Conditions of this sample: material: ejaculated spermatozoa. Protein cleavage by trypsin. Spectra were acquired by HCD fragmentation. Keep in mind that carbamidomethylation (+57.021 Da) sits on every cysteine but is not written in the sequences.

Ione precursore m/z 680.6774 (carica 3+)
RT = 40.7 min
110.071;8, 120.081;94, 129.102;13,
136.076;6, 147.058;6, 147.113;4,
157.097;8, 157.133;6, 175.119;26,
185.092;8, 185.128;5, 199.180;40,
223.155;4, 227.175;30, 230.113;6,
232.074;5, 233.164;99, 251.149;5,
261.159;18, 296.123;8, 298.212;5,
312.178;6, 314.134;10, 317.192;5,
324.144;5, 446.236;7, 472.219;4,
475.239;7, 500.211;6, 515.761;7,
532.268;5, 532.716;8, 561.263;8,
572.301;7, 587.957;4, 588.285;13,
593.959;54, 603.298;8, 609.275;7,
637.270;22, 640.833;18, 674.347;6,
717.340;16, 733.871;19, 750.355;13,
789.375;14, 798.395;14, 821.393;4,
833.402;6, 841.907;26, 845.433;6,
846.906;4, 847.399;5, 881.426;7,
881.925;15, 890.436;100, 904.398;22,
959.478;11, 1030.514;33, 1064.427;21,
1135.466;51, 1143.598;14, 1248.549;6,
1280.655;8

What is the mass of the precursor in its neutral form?
Evaluating 3 × (m/z − 1.00728) gives 2039.010 Da.

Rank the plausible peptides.
FLPSEWHIANKNQYHR
Probability correct: 99%

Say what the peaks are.
y14++ at 890.44; a2 at 233.16; Imm-F at 120.08; y14+++ at 593.96; y8 at 1030.51; y13++ at 841.91; y1 at 175.12; internal PSEWH at 637.27; y11++ at 733.87; y10++ at 640.83; b2 at 261.16; y5 at 717.34; y14-NH3++ at 881.93; y9 at 1143.60; y12++ at 798.40; internal PSEWHI at 750.36; y7 at 959.48; internal PSE at 314.13; Imm-H at 110.07; internal PS-CO at 157.10; y4 at 603.30; y10 at 1280.66; internal PS at 185.09; internal PSE-H2O at 296.12; y14-H2O++ at 881.43; y8++ at 515.76; y9++ at 572.30; y3 at 475.24; y6 at 845.43; y2 at 312.18; Imm-Y at 136.08; y13-NH3++ at 833.40; internal PSEW at 500.21; internal IA-CO at 157.13; internal HI at 251.15; b9-H2O++ at 532.27; internal WH at 324.14; internal IA at 185.13; internal HI-CO at 223.16